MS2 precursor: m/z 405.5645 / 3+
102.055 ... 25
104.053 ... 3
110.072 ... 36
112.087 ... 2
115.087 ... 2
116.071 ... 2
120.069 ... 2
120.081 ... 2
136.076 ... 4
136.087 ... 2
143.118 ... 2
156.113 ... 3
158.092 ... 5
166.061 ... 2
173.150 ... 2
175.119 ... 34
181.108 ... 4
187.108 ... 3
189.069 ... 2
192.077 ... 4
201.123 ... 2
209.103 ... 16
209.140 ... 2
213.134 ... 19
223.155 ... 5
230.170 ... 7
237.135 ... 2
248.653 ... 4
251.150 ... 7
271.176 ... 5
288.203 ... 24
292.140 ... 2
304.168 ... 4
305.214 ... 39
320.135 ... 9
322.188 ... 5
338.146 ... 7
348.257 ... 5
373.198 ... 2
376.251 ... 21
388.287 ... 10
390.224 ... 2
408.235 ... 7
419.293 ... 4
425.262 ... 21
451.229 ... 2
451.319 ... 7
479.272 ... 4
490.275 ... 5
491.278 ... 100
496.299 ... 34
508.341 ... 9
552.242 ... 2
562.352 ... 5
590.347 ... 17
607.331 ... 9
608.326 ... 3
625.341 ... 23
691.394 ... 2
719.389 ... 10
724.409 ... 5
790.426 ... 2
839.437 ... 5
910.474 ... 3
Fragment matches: 175.12 y(1); 288.20 y(2); 425.26 y(3); 213.13 y(3)++; 496.30 y(4); 248.65 y(4)++; 625.34 y(5); 724.41 y(6); 839.44 y(7); 376.25 b(1); 491.28 b(2); 590.35 b(3); 719.39 b(4); 790.43 b(5); 158.09 y(1)-NH3; 271.18 y(2)-NH3; 408.24 y(3)-NH3; 479.27 y(4)-NH3; 607.33 y(5)-H2O; 304.17 y(5)-H2O++; 348.26 a(1); 562.35 a(3); 691.39 a(4); 181.11 internal AH-CO; 209.10 internal AH; 223.16 internal HL-CO; 251.15 internal HL; 320.14 internal EAH-H2O; 322.19 internal AHL; 338.15 internal EAH; 451.23 internal EAHL; 102.06 E immonium; 110.07 H immonium; 112.09 R-NH3 immonium; 305.21 cleaved tag
What it could be:
- (tmtpro)-ADVEAHLR	99%
Formula: C46[13C]7H88N14[15N]2O16
Calculated mass: 1213.6740 Da
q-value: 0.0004
Measured neutral mass: 1213.672 Da
Order taken from the database: none

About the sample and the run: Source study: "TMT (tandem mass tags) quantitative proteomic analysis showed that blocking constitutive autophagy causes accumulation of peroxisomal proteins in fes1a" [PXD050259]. The sample under study is from Arabidopsis thaliana. Sample details: material: seedlings; medium: MS solid medium. Digestion: trypsin. Acquisition details: instrument Q Exactive HF, fragmentation HCD.